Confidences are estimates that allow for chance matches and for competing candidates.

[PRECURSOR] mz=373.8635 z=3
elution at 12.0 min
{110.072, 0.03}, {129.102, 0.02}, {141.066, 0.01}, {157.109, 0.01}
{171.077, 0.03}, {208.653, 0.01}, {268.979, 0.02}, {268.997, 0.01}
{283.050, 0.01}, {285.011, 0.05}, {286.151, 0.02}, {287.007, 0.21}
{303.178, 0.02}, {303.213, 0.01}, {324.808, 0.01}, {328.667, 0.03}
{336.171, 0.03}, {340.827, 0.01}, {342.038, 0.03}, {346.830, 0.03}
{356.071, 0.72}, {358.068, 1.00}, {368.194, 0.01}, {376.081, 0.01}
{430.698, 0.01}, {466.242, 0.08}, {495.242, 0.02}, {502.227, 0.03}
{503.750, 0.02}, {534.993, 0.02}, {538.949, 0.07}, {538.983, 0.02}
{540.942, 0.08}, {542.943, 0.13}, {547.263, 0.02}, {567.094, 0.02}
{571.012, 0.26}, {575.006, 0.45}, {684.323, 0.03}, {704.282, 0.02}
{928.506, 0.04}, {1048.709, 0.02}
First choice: RETDSDRKL
Certainty: strong, 90%
Calculated mass: 1118.5680 Da | Mass error: +0.6 ppm | Intensity explained: 2% | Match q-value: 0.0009 | Source protein: RNA-binding protein 6 (RBM6, P78332) | Protein positions: 1035-1043 | Residues whose order the peaks leave open: R1-E2, T3-D4, S5-D6, K8-L9
Identified fragments:
208.65,y3++
286.15,b2
430.70,b7++
502.23,b4
704.28,b6

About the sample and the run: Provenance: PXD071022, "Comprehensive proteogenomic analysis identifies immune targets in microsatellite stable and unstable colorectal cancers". Derived from Homo sapiens. The spectra come from peptides that were not subjected to protease digestion. Tandem mass spectra were obtained on Orbitrap Ascend.